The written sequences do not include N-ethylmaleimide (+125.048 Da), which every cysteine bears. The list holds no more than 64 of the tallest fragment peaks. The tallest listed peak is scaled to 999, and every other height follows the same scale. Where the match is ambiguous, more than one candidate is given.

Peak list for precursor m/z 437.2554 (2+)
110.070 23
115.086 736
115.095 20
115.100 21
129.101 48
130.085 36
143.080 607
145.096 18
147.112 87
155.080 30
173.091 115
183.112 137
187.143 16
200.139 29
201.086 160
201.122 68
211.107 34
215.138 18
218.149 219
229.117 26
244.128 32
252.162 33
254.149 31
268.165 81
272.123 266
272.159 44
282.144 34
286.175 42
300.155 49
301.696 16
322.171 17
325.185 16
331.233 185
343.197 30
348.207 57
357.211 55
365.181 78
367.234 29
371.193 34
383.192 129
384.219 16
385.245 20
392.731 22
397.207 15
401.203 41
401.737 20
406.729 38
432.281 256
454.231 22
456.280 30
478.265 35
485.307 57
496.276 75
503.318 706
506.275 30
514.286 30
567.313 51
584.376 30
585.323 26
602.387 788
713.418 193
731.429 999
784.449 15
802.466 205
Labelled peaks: 147.112 = y1+; 218.149 = y2+; 331.233 = y3+; 432.281 = y4+; 503.318 = y5+; 252.162 = y5++; 602.387 = y6+; 301.696 = y6++; 731.429 = y7+; 802.466 = y8+; 401.737 = y8++; 143.080 = b2+; 272.123 = b3+; 371.193 = b4+; 129.101 = y1-H2O+; 130.085 = y1-NH3+; 200.139 = y2-H2O+; 201.122 = y2-NH3+; 485.307 = y5-H2O+; 584.376 = y6-H2O+; 713.418 = y7-H2O+; 357.211 = y7-H2O++; 784.449 = y8-H2O+; 392.731 = y8-H2O++; 115.086 = a2+; 244.128 = a3+; 343.197 = a4+; 145.096 = internal-AT-CO; 155.080 = internal-AT-H2O; 173.091 = internal-AT; 187.143 = internal-TL-CO; 201.086 = internal-AE; 211.107 = internal-EV-H2O; 215.138 = internal-TL; 229.117 = internal-EV; 254.149 = internal-VAT-H2O; 268.165 = internal-ATL-H2O; 272.159 = internal-VAT; 282.144 = internal-AEV-H2O; 286.175 = internal-ATL; 300.155 = internal-AEV; 385.245 = internal-VATL; 401.203 = internal-EVAT
Leading candidate: AAEVATLAK - firm, 99%
Modifications: none | Formula: C38H68N10O13 | Cleavages seen: 8 of 8 | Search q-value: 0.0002 | Precursor neutral mass: 872.496 Da | Order taken from the database: none

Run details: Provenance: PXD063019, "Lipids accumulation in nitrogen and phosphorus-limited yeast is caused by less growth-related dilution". Species in the dataset: Yarrowia lipolytica and Rhodotorula toruloides. The sample: strain: IFO0880; material: cells; method: label-free data-dependent acquisition, Orbitrap Fusion Lumos. Digestion: trypsin. Precursor fragmentation: HCD.